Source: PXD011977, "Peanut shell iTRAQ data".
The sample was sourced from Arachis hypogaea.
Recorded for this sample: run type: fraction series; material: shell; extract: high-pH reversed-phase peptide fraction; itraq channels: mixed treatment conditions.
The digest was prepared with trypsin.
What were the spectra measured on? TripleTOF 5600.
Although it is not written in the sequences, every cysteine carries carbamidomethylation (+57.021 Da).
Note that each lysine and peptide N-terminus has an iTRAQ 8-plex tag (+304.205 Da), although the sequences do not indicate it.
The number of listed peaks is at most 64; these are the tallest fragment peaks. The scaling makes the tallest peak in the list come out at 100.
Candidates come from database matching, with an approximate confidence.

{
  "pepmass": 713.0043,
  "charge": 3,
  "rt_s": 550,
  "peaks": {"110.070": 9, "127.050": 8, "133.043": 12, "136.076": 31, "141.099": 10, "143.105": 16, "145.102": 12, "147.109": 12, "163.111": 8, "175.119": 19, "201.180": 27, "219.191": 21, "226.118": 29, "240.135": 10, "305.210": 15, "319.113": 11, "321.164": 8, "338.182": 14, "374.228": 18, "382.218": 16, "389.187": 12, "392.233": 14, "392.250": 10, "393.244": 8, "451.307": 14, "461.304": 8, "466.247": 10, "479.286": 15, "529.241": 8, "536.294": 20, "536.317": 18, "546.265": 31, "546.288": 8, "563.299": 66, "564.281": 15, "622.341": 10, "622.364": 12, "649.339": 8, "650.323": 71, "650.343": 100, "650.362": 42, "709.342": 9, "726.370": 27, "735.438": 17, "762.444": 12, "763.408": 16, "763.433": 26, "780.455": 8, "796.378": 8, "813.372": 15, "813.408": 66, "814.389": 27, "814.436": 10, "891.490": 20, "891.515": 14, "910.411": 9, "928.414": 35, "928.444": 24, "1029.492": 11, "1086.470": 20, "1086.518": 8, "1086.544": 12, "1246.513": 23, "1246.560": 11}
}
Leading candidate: SSGNLQCGTN[+0.9840]SYPQYR
P(correct): 0.75
Next best: none of these, probability 0.25
Observed mass: 2135.991 Da
Assignments: b4 (650.343), y4 (563.299), y7 (928.414), Y immonium (136.076), y4-NH3 (546.265), int(PQ) (226.118), y5 (726.370), b5 (763.433), y10 (1246.513), b6 (891.490), y9 (1086.470), b3 (536.294), y1 (175.119), a5 (735.438), b2 (479.286), y2 (338.182), int(YPQ) (389.187), C(cam) immonium (133.043), y3 (466.247), b1 (392.250), y5-NH3 (709.342), y7-H2O (910.411), y6-NH3 (796.378)